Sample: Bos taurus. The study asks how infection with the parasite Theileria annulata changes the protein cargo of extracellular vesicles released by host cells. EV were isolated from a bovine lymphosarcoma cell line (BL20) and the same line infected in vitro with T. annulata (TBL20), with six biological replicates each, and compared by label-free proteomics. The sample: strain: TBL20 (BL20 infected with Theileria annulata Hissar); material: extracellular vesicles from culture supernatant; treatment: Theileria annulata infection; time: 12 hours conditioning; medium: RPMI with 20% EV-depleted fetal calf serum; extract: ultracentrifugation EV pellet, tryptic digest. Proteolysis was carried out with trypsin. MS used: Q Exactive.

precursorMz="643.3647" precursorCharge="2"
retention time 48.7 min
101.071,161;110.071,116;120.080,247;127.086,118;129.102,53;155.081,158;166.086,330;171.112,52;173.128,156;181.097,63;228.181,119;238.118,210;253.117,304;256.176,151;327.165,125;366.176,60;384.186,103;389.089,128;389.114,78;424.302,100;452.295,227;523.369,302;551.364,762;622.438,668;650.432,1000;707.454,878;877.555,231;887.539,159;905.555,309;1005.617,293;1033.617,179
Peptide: RVPVVVGPTQSF [high, 99%]
Modifications: none | Formula: C59H96N16O16 | Intensity explained: 88% | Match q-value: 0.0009 | Protein: Membrane spanning 4-domains A1 (MS4A1, F1MKC6) | Measured neutral mass: 1284.715 Da | Termini: one end was not made by the enzyme | Residues the ladder does not order: R1-V2, P3-V4, P8-T9
Assignments:
b6 650.432
b7 707.454
b5 551.364
a6 622.438
y1 166.086
b9 905.555
y2 253.117
a5 523.369
a10 1005.617
immonium F 120.080
a9 877.555
b4 452.295
b10 1033.617
immonium Q 101.071
b9-H2O 887.539
int. GP 155.081
b2 256.176
int. PTQ 327.165
a2 228.181
int. GP-CO 127.086
int. GPTQ 384.186
a4 424.302